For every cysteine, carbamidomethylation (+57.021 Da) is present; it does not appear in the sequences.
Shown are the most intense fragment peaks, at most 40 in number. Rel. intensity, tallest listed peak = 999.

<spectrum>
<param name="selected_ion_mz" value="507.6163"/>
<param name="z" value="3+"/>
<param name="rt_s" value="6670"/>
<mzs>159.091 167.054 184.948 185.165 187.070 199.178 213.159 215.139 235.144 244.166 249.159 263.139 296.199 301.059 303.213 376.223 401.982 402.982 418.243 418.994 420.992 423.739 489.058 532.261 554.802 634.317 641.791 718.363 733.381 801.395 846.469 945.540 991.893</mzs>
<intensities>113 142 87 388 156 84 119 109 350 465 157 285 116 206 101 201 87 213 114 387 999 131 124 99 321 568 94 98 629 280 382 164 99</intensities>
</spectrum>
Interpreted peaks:
187.070 → b2+
303.213 → y2+
376.223 → int(IYV)
418.243 → y3+
423.739 → y7++
554.802 → y9++
634.317 → y5+
733.381 → y6+
846.469 → y7+
945.540 → y8+
Best match: EGLIYVIVSEDRK (99%)
Mods: none
Elemental formula: C68H113N17O22
Calculated mass: 1519.8246 Da
Error: +1.6 ppm
Share of listed intensity explained: 35%
Bonds covered: 8 of 12
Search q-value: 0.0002
Neutral mass: 1519.827 Da
Residues the ladder does not order: E1-G2, S9-E10, R12-K13

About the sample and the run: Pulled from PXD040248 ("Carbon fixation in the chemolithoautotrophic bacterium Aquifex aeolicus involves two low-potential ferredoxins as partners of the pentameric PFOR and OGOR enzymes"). Sampled organism(s): Aquifex aeolicus. Sample details: strain: VF5; material: cells; medium: SME mineral medium with H2/CO2 and thiosulfate; time: late exponential phase; extract: soluble fraction. Proteins were subjected to digestion with trypsin. Instrument and fragmentation method: Q Exactive, HCD.